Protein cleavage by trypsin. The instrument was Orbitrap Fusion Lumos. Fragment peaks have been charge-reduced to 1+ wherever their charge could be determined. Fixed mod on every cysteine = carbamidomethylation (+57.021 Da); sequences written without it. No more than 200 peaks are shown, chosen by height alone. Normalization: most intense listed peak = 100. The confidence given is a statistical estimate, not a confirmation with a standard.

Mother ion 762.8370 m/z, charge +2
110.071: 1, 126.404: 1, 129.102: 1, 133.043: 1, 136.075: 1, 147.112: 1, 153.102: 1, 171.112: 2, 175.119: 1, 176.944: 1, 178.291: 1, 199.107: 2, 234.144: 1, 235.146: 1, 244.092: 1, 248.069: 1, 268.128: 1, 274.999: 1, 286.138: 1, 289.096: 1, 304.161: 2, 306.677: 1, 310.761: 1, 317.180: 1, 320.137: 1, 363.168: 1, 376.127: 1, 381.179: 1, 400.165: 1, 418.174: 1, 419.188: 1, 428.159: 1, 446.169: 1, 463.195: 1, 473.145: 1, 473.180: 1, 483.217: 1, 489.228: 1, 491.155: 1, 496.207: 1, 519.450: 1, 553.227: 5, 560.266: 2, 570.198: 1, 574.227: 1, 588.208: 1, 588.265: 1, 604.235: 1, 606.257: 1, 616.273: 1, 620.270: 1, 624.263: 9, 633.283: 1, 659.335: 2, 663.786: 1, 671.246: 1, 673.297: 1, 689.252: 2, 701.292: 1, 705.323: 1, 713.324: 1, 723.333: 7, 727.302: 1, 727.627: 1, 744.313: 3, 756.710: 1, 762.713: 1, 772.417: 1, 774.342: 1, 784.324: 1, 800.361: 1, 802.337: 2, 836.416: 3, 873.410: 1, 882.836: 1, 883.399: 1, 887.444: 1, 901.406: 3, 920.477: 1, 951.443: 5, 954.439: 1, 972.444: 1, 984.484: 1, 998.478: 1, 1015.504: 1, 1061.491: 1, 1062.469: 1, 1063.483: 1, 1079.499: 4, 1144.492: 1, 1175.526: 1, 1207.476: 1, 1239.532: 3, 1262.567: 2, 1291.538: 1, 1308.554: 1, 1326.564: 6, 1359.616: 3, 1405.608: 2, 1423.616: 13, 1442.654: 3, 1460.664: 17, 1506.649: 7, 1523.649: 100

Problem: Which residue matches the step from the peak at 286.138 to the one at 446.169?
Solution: Taking the difference yields 160.031, in agreement with cysteine (C) with carbamidomethylation, residue mass 160.031.

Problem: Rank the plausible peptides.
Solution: TPSCQDIVAGDM[Oxidation]SK
ID confidence: 0.99

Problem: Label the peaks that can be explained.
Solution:
y1 +K 147.112
y2 +S 234.144
y3 +M[Oxidation] 381.179
y4 +D 496.207
y5 +G 553.227
y6 +A 624.263
y7 +V 723.333
y8 +I 836.416
y9 +D 951.443
y10 +Q 1079.499
y11 +C 1239.532
y11++ 620.270
y12 +S 1326.564
y12++ 663.786
y13 +P 1423.616
b2 +TP 199.107
b3 +S 286.138
b4 +C 446.169
b5 +Q 574.227
b6 +D 689.252
b7 +I 802.337
b8 +V 901.406
b9 +A 972.444
b11 +GD 1144.492
b12 +M[Oxidation] 1291.538
y1-H2O 129.102
y3-CH4SO 317.180
y3-H2O 363.168
y5-CH4SO 489.228
y6-CH4SO 560.266
y6-H2O 606.257
y7-CH4SO 659.335
y7-H2O 705.323
y8-CH4SO 772.417
y9-CH4SO 887.444
y10-CH4SO 1015.504
y10-H2O 1061.491
y10-NH3 1062.469
y11-CH4SO 1175.526
y12-CH4SO 1262.567
y12-H2O 1308.554
y13-CH4SO 1359.616
y13-H2O 1405.608
b3-H2O 268.128
b4-H2O 428.159
b6-H2O 671.246
b7-H2O 784.324
b8-H2O 883.399
b9-H2O 954.439
a2 171.112
a4 418.174
a7 774.342
a8 873.410
AGD internal 244.092
SCQ internal 376.127
PSCQ internal 473.180
SCQD internal 491.155
PSCQD internal 588.208
PSCQDI internal 701.292
Imm-C(cam) 133.043
y2 isotope 235.146